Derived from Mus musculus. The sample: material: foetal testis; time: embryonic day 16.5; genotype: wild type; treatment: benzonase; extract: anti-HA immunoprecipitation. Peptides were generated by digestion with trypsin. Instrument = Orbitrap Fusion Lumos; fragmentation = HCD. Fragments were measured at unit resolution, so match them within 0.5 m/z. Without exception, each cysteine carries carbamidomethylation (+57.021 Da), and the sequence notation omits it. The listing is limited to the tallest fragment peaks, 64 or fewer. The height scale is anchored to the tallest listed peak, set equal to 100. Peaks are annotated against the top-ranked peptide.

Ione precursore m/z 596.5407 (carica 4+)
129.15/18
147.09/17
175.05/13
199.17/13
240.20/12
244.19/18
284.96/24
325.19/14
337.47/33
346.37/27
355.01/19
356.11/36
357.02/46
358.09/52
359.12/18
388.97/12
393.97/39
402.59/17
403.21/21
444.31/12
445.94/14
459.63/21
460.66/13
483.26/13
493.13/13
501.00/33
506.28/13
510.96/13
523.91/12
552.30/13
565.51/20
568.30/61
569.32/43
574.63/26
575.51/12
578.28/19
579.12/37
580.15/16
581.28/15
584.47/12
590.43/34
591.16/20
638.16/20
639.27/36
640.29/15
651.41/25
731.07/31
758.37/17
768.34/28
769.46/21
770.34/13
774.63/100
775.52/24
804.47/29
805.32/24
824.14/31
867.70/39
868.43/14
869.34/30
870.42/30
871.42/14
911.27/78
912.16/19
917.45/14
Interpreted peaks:
ion	m/z
y1	175.05
b3-H2O	240.20
y3	444.31
y8^2	523.91
y12^2	731.07
y13^2	774.63
y14^2	824.14
y15^2	867.70
y16^2	911.27
y7	917.45
Putative IDs:
1. GSISSMSSVSSVLDEKDDDRIR (prob. 99%)
Calculated monoisotopic mass: 2382.1333 Da | Error: +0.2 ppm | Bond coverage: 9 of 21 | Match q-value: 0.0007 | Species: Mus musculus | Measured neutral mass: 2382.134 Da | Order taken from the database: G1-M6, S11-D14, K16-D19, R20-I21